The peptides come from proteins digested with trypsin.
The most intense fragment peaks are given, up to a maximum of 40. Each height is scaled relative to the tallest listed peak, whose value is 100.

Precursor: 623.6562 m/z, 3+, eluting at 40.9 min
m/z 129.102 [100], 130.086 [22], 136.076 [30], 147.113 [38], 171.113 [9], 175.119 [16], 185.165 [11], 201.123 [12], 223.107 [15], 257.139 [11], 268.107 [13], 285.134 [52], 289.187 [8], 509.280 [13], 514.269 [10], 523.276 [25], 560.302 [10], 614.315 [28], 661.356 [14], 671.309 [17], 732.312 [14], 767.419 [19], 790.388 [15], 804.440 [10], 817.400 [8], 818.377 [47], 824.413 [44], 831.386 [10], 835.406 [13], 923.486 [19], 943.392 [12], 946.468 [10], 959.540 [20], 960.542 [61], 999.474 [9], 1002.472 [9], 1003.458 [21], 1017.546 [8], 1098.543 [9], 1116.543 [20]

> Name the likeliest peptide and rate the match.
* RAEEQGFKVYTAAEAAK, 0.99

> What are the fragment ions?
- y1, 147.113
- y3, 289.187
- y6, 560.302
- y7, 661.356
- y8, 824.413
- y9, 923.486
- b6, 671.309
- b7, 818.377
- b8, 946.468
- b9++, 523.276
- y1-H2O, 129.102
- y1-NH3, 130.086
- y2-NH3, 201.123
- b9-H2O++, 514.269
- b15-H2O++, 817.400
- a7, 790.388
- imm(Y), 136.076

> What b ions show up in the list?
b6, b7, b8 and b9.